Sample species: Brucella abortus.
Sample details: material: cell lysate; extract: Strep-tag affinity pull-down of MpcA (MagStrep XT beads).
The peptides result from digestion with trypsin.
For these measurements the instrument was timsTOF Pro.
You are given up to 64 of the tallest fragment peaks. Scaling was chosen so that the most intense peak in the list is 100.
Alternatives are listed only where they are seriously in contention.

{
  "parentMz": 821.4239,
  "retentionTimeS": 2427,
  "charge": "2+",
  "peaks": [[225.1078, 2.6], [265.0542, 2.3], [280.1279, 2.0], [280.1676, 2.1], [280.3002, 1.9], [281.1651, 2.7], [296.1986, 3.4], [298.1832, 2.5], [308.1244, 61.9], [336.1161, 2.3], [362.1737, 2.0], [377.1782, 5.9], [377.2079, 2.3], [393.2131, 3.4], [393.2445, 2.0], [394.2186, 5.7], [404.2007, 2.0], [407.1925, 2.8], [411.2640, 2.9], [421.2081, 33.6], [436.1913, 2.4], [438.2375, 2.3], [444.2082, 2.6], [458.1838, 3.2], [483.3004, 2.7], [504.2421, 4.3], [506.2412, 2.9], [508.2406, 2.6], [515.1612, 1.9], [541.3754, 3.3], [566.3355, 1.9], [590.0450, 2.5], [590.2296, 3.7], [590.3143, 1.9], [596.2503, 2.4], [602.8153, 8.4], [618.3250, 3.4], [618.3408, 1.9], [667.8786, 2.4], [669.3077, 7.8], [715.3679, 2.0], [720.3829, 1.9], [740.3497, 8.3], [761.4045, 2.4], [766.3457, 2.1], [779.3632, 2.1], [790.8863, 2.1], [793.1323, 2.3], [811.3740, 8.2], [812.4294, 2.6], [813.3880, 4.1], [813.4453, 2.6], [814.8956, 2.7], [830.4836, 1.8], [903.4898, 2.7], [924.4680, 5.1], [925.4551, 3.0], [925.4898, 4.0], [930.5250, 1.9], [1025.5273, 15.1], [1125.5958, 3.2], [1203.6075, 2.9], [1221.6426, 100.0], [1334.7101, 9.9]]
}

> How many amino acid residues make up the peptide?
Residue count: 15.

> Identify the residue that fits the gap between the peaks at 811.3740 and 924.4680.
The separation is 113.0940, consistent with leucine or isoleucine (L/I) at residue mass 113.0841.

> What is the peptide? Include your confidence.
SGYLPVTLAAYEETK - 99%

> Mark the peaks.
280.1279: a3, 308.1244: b3, 377.2079: y3, 393.2131: a4, 421.2081: b4, 506.2412: y4, 602.8153: y11-NH3++, 669.3077: y5, 740.3497: y6, 811.3740: y7, 812.4294: p-H2O++, 813.4453: b8-H2O, 924.4680: y8, 1025.5273: y9, 1203.6075: y11-H2O, 1221.6426: y11, 1334.7101: y12

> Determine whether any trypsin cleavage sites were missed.
None.

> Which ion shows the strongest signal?
That's y11 at m/z 1221.6426, in other words the last 11 residues (PVTLAAYEETK), charge 1+.

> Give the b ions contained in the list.
b3 and b4.

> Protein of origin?
sn-glycerol-3-phosphate-binding periplasmic protein UgpB (ugpB, Q578E6), residues 344 to 358.